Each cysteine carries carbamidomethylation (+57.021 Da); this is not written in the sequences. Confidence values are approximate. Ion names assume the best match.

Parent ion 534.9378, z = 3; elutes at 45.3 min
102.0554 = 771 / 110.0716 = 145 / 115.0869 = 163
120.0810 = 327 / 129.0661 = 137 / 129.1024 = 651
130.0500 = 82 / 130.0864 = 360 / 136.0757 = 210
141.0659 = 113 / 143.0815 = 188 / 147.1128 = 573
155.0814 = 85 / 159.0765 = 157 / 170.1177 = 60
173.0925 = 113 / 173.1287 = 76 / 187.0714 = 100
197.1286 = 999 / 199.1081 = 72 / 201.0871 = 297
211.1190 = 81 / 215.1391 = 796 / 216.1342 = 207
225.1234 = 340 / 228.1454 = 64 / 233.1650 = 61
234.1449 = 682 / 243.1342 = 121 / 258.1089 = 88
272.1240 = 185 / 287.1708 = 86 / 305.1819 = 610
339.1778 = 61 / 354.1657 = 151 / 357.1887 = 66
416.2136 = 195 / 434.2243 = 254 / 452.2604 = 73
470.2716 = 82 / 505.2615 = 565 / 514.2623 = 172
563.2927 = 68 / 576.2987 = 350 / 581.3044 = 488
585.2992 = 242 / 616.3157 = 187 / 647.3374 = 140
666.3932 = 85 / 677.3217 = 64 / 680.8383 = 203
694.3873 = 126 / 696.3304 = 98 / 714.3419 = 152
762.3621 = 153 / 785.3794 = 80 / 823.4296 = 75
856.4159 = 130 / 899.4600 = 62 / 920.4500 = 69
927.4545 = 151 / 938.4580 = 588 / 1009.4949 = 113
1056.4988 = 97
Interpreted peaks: y1 (147.1128), y2 (234.1449), y3 (305.1819), y4 (434.2243), y5 (505.2615), y6 (576.2987), y7 (647.3374), y8 (762.3621), y12^2 (616.3157), y13^2 (680.8383), b2 (243.1342), b11^2 (585.2992), y1-H2O (129.1024), y1-NH3 (130.0864), y2-H2O (216.1342), y3-H2O (287.1708), y4-H2O (416.2136), b2-H2O (225.1234), b3-H2O (354.1657), b5-H2O (581.3044), b6-H2O (694.3873), b7-H2O (823.4296), b8-H2O (938.4580), b9-H2O (1009.4949), a1 (102.0554), a2 (215.1391), internal-AA-CO (115.0869), internal-AS-H2O (141.0659), internal-AA (143.0815), internal-AS (159.0765), internal-EA-CO (173.0925), internal-DA (187.0714), internal-EA (201.0871), internal-AR (228.1454), internal-DAA (258.1089), internal-AAE (272.1240), internal-EAR-H2O (339.1778), internal-EAR (357.1887), internal-LEAR (470.2716), internal-RLED (514.2623)
Best hit: ELEARLEDAAAEASK
Estimated probability: 99%
Modifications: none | Chemical formula: C66H111N19O27 | Theoretical neutral mass: 1601.7897 Da | Error: +1.2 ppm | Source protein: Serine/threonine-protein kinase MRCK beta (Cdc42bpb, Q7TT50) | Residues: 628-642

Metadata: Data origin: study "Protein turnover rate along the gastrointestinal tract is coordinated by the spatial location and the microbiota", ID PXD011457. The biological source of the sample is Mus musculus. Recorded for this sample: fraction: SAX fraction pH 3. The peptides result from digestion with trypsin. Fragmentation method: HCD.